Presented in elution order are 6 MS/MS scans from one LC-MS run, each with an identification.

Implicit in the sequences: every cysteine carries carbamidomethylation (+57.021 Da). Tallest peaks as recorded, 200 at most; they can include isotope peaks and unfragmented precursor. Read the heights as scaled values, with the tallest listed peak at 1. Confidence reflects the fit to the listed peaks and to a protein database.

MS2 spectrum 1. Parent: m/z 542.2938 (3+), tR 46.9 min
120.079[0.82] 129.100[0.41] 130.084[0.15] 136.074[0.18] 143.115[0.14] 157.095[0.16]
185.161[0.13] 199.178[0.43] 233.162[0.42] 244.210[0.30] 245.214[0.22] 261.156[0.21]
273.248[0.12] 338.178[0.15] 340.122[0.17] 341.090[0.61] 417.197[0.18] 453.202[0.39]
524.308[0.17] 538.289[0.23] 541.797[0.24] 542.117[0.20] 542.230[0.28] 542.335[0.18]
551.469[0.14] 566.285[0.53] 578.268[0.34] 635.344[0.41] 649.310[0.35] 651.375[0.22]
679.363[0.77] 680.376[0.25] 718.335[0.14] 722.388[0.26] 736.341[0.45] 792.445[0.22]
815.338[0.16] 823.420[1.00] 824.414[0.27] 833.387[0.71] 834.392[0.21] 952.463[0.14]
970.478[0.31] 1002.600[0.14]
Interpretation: LLDSHLIPSAGASESK
Certainty: probable, 90%
Peak labels:
y(1)-18 129.10
y(1)-17 130.08
a(2) 199.18
SHL internal 338.18
DSH internal 340.12
y(9)^2 417.20
LDSH internal 453.20
a(5) 538.29
b(5) 566.29
y(6) 578.27
y(7) 649.31
a(6) 651.38
b(6) 679.36
y(8)-18 718.34
y(8) 736.34
b(7) 792.45
y(9) 833.39
y(9) iso1 834.39

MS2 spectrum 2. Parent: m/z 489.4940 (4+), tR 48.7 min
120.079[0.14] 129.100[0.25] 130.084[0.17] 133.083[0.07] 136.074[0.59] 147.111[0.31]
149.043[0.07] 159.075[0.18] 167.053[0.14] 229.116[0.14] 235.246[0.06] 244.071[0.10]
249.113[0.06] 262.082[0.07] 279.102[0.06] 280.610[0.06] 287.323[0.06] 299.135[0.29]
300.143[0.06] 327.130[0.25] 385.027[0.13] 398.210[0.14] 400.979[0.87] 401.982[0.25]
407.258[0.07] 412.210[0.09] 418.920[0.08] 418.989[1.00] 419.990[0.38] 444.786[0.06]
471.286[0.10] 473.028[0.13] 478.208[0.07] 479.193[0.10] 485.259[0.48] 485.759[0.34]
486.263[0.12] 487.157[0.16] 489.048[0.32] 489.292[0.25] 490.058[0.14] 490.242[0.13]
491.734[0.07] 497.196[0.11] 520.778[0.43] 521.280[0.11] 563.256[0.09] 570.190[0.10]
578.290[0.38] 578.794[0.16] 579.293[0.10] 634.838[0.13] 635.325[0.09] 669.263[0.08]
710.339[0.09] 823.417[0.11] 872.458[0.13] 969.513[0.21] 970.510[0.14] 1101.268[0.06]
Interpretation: YYCTVIDAPGHRDFIK
Certainty: secure, 99%
Peak labels:
Imm-F 120.08
y(1)-18 129.10
y(1)-17 130.08
Imm-Y 136.07
y(1) 147.11
ID internal 229.12
CT-18 internal 244.07
CT internal 262.08
a(2) 299.14
b(2) 327.13
y(3) 407.26
y(8)^2 485.26
y(8)^2 iso1 485.76
y(8)^2 iso2 486.26
b(3) 487.16
y(9)^2 520.78
y(9)^2 iso1 521.28
PGHRD internal 563.26
b(4)-18 570.19
y(10)^2 578.29
y(10)^2 iso1 578.79
y(10)^2 iso2 579.29
y(11)^2 634.84
b(5)-18 669.26
y(7) 872.46
y(8) 969.51
y(8) iso1 970.51

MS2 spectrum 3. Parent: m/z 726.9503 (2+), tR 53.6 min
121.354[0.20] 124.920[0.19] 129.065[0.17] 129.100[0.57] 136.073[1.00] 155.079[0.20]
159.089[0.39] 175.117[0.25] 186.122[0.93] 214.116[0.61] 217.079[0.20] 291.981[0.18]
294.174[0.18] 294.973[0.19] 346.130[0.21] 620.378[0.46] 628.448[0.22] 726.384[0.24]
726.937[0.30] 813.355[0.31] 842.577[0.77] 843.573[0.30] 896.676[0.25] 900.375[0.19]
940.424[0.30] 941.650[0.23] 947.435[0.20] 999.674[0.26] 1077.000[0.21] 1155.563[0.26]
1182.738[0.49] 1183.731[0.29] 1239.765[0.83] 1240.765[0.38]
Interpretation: NVGPSGVTIVIIRK
Certainty: probable, 90%
Peak labels:
y(1)-18 129.10
a(2) 186.12
b(2) 214.12
y(12)^2 620.38
y(5) 628.45
y(7) 842.58
y(7) iso1 843.57
y(8) 941.65
y(11) 1182.74
y(11) iso1 1183.73
y(12) 1239.77
y(12) iso1 1240.77

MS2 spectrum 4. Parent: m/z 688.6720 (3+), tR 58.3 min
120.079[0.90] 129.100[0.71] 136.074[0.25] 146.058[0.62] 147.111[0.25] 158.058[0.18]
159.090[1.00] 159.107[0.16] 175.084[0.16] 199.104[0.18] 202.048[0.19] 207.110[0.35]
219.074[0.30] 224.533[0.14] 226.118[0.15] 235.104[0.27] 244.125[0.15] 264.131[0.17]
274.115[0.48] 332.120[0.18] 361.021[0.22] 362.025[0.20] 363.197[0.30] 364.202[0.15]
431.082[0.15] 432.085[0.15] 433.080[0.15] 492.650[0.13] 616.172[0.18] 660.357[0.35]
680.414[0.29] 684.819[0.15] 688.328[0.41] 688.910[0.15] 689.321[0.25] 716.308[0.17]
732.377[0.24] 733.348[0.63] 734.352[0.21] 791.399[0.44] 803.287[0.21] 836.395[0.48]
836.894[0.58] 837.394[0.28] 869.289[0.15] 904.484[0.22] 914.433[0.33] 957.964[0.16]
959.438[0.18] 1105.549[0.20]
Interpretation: KTM(+15.99)EINPENSIMDELRK
Certainty: probable, 90%
Peak labels:
y(1)-18 129.10
y(1) 147.11
y(5) 660.36
b(6)-17 716.31
b(6) 733.35
b(6) iso1 734.35
y(6) 791.40
y(7) 904.48
b(8) 959.44
y(9) 1105.55

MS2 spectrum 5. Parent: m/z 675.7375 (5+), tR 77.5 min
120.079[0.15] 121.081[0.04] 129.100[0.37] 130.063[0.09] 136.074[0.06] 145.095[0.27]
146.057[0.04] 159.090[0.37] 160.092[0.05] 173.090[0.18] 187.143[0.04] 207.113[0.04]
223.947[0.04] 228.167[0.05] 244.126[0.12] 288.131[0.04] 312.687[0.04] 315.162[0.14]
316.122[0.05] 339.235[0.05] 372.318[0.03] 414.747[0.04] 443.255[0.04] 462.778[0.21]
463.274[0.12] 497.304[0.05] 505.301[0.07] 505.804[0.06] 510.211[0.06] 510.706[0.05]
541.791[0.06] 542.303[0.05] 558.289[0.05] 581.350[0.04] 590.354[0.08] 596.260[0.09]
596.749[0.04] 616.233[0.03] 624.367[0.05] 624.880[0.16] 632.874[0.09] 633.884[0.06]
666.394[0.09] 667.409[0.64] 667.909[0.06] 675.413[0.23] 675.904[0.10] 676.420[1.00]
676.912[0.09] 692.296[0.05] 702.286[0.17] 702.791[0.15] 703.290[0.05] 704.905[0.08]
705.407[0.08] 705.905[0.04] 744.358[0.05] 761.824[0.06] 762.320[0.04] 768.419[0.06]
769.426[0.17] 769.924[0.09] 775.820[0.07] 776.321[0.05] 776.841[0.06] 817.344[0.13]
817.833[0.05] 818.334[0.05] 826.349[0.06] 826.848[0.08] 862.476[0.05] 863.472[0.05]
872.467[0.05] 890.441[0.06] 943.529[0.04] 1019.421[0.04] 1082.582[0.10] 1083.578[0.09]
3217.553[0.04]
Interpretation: TAAYGHFGRDDPDFTWEVVKPLKWDKPQA
Certainty: probable, 90%
Peak labels:
Imm-F 120.08
Imm-F iso1 121.08
Imm-Y 136.07
a(2) 145.10
Imm-W 159.09
Imm-W iso1 160.09
b(2) 173.09
b(3) 244.13
y(3) 315.16
KPL internal 339.24
y(4) 443.26
y(9)^2 541.79
b(11)^2 596.26
b(13)^2 702.29
b(13)^2 iso1 702.79
b(13)^2 iso2 703.29
y(12)^2 704.91
y(12)^2 iso1 705.41
y(12)^2 iso2 705.91
y(6) 744.36
y(13)^2 769.43
y(13)^2 iso1 769.92
b(14)^2 775.82
b(14)^2 iso1 776.32
b(15)-18^2 817.34
b(15)-17^2 817.83
b(15)-17^2 iso1 818.33
b(15)^2 826.35
b(15)^2 iso1 826.85
y(14)^2 862.48
y(9) 1082.58
y(9) iso1 1083.58

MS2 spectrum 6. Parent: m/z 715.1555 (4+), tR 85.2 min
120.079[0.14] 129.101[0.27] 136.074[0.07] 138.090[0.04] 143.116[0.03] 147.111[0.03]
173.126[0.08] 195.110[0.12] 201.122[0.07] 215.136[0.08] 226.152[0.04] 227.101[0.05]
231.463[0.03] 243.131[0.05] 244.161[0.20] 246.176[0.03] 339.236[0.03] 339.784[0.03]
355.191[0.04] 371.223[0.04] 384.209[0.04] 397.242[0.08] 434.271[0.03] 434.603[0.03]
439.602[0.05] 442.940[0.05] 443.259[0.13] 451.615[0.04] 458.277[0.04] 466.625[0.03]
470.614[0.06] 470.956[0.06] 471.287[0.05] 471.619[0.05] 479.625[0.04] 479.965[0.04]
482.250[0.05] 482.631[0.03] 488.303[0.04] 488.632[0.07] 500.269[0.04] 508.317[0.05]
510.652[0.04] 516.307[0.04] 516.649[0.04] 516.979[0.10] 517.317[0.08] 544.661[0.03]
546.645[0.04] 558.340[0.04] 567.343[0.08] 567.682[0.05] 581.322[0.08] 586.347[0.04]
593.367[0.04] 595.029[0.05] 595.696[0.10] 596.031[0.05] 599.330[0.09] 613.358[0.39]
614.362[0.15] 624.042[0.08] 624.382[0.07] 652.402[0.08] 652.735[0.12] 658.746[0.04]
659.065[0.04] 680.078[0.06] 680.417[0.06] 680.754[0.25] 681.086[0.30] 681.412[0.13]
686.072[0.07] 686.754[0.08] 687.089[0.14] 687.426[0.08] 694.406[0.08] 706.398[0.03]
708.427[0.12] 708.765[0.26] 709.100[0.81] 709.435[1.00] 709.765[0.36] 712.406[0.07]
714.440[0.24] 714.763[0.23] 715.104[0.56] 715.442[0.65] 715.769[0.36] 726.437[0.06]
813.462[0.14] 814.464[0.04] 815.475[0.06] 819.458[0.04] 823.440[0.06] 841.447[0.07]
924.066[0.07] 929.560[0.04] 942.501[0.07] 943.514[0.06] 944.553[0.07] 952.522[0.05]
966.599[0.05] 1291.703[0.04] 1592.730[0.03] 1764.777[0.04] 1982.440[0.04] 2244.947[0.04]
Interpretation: EIKEVIELPIKHPELFESLGIAQPK
Certainty: probable, 90%
Peak labels:
Imm-F 120.08
y(1)-18 129.10
y(1) 147.11
a(2) 215.14
y(2)-18 226.15
b(2) 243.13
y(2) 244.16
PIK internal 339.24
y(3)-17 355.19
b(3) 371.22
y(4) 443.26
b(4)-18 482.25
b(4) 500.27
b(5)-18 581.32
b(5) 599.33
y(6) 613.36
y(6) iso1 614.36
b(6)-18 694.41
b(12)-18^2 706.40
b(6) 712.41
y(7) 726.44
y(8) 813.46
y(8) iso1 814.46
b(14)-18^2 819.46
b(7)-18 823.44
b(7) 841.45
y(9) 942.50
y(17)^2 952.52

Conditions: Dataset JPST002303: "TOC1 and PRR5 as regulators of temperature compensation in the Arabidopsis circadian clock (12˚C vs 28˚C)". Origin (species): Arabidopsis thaliana. For digestion, trypsin was used. How were the spectra acquired? On Orbitrap Exploris 480, using HCD.